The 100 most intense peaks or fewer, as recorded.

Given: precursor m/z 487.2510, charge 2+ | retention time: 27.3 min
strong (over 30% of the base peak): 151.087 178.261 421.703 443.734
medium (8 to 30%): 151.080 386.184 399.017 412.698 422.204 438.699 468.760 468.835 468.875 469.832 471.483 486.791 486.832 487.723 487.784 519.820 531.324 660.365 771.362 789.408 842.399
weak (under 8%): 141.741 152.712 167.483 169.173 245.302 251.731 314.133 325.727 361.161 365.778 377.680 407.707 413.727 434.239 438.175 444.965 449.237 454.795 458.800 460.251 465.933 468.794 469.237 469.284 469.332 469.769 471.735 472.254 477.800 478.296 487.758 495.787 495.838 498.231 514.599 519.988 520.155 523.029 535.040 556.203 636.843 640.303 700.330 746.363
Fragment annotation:
ion	m/z
y5	531.324
y6 +E	660.365
y7 +E	789.408
y8^2 +P	443.734
b3 +SPE	314.133
b6 +ETR	700.330
b7 +A	771.362
b7^2	386.184
b8 +A	842.399
b8^2	421.703
b8-18^2	412.698
b8^2 M+1	422.204
Potential peptides:
1. SPEETRAAL (0.99)
Molecular formula: C40H68N12O16 | Observed mass: 972.487 Da

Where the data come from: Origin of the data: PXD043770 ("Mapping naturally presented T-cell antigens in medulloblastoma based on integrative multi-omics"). The sample was sourced from Homo sapiens. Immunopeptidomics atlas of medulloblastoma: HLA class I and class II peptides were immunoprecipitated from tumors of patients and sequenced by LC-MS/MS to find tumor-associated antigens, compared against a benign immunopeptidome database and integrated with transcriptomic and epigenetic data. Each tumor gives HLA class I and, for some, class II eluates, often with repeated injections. The peptides were analyzed without enzymatic digestion. Spectra from Orbitrap Fusion Lumos, fragmentation method CID.